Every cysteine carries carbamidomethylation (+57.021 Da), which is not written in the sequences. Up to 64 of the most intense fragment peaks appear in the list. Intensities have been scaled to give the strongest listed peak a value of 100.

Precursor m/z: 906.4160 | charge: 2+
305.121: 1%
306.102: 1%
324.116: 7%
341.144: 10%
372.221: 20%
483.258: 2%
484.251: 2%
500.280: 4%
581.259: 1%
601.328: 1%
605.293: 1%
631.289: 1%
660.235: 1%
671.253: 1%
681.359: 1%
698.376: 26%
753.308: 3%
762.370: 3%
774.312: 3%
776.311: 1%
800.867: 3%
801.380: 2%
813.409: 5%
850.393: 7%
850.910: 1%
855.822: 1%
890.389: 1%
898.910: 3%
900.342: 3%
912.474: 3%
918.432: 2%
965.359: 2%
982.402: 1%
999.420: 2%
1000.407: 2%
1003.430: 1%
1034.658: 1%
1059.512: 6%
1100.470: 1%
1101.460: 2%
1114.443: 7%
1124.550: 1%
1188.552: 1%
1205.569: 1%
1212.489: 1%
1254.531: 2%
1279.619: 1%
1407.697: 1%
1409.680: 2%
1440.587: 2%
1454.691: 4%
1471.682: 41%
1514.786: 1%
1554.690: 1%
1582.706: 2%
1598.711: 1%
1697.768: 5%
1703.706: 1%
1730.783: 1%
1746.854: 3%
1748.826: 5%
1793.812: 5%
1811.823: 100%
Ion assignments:
| m/z | ion |
|---|---|
| 324.116 | b3-NH3 |
| 341.144 | b3 |
| 372.221 | y3 |
| 483.258 | y4-NH3 |
| 500.280 | y4 |
| 601.328 | y5 |
| 681.359 | y6-NH3 |
| 698.376 | y6 |
| 753.308 | b6 |
| 774.312 | PWEM[Oxidation]VD internal |
| 800.867 | y13++ |
| 813.409 | y7 |
| 900.342 | b7 |
| 912.474 | y8 |
| 982.402 | b8-NH3 |
| 999.420 | b8 |
| 1059.512 | y9 |
| 1114.443 | b9 |
| 1124.550 | y10-CH4SO |
| 1188.552 | y10 |
| 1440.587 | b12 |
| 1471.682 | y12 |
| 1582.706 | y13-H2O |
| 1697.768 | y14 |
| 1811.823 | precursor |
Proposed peptide: NPEPWEM[Oxidation]VDPTQPQK
Reliability: 0.99
Calculated mass: 1810.8196 Da
Mass error: -1.2 ppm
Explained intensity: 78%
Backbone bonds with an ion: 11 of 14
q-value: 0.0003
From protein: Normal mucosa of esophagus-specific gene 1 protein (Nmes1, Q810Q5)
Protein's organism: Mus musculus
Neutral mass: 1810.817 Da

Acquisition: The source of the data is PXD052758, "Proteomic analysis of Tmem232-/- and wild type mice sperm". Taxon: Mus musculus. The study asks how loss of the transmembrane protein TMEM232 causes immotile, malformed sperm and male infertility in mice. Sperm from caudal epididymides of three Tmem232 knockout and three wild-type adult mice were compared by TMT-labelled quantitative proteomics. Sperm lysed in 8 M urea with protease inhibitors, sonicated, BCA-quantified, trypsin-digested, TMT-labelled; UPLC coupled to timsTOF Pro; MaxQuant search against UniProt mouse. Recorded for this sample: material: sperm from caudal epididymis; time: 8 weeks old; multiplexed genotypes: Tmem232 knockout and wild type. Enzymatic digestion was performed using trypsin. Note that the instrument was timsTOF Pro. The software merged each recognised isotope cluster into one peak at charge 1.